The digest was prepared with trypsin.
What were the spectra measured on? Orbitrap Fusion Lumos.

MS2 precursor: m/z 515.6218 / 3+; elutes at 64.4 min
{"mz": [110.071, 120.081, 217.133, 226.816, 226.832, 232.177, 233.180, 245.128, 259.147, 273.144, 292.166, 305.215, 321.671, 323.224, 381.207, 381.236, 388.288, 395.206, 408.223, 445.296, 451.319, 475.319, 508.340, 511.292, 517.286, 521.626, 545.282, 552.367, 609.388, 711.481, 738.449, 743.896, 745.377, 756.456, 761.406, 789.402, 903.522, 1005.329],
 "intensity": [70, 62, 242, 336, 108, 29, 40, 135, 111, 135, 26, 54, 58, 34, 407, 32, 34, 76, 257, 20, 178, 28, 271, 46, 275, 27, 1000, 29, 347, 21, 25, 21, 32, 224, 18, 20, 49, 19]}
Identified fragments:
- y1, 451.319
- y2, 508.340
- y3, 609.388
- y4, 756.456
- y5, 903.522
- b1, 408.223
- b2, 545.282
- b2++, 273.144
- b3++, 321.671
- b4, 789.402
- b4++, 395.206
- y4-H2O, 738.449
- a2, 517.286
- a4, 761.406
- int. PF-CO, 217.133
- int. PF, 245.128
- imm(H), 110.071
- imm(F), 120.081
- whole tag, 305.215
Top candidate: [TMTpro]-CHPFFTGK[TMTpro], probability 0.99
Modified residues: a TMTpro tag on the N-terminus and a TMTpro tag on K8
Chemical formula: C60[13C]14H111N13[15N]4O16S
Monoisotopic mass: 1543.8467 Da
Error: -2.0 ppm
Matched intensity: 71%
Order taken from the database: none